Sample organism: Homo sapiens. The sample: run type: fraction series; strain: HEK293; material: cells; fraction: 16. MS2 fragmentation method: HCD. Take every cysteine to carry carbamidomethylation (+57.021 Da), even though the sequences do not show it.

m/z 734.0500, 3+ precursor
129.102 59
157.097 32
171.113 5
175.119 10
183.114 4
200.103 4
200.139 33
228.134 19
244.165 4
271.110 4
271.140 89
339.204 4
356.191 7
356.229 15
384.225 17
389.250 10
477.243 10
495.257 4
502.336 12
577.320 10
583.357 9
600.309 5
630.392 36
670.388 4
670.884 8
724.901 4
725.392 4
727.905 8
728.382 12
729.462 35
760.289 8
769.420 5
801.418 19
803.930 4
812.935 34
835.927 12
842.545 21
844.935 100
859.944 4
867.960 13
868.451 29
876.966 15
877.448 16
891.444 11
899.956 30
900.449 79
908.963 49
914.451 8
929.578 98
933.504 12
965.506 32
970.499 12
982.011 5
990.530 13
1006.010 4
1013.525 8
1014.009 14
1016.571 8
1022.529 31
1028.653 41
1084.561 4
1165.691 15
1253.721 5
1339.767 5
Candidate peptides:
* GVNLQSM[Oxidation]DSSHVSLVQLTLR 0.99
Modified residues: oxidation on M7; Formula: C92H158N28O32S; Error: -1.6 ppm; Explained intensity: 83%; Bond coverage: 16 of 19; Protein match: Proliferating cell nuclear antigen (PCNA, P12004); Position in protein: 34-53; Taxon: Homo sapiens; Observed mass: 2199.128 Da
Annotation: 844.935 is y15²⁺, 929.578 is y8, 271.140 is b3, 900.449 is y16-NH3²⁺, 129.102 is a2, 908.963 is y16²⁺, 1028.653 is y9, 630.392 is y5, 729.462 is y6, 812.935 is y15-CH4SO²⁺, 200.139 is int(NL-CO), 965.506 is y17²⁺, 157.097 is b2, 1022.529 is y18²⁺, 899.956 is y16-H2O²⁺, 842.545 is y7, 801.418 is y14²⁺, 228.134 is int(NL), 384.225 is b4, 356.229 is y6-H2O²⁺, 876.966 is y16-CH4SO²⁺, 1014.009 is y18-NH3²⁺, 990.530 is y18-CH4SO²⁺, 502.336 is y4, 728.382 is precursor-NH3³⁺, 835.927 is y15-H2O²⁺, 933.504 is y17-CH4SO²⁺, 389.250 is y3, 175.119 is y1, 583.357 is y10²⁺, 1013.525 is b19²⁺, 727.905 is y13²⁺, 356.191 is int(NLQ), 1339.767 is y12, 769.420 is y14-CH4SO²⁺, 670.388 is y12²⁺, 495.257 is b5-NH3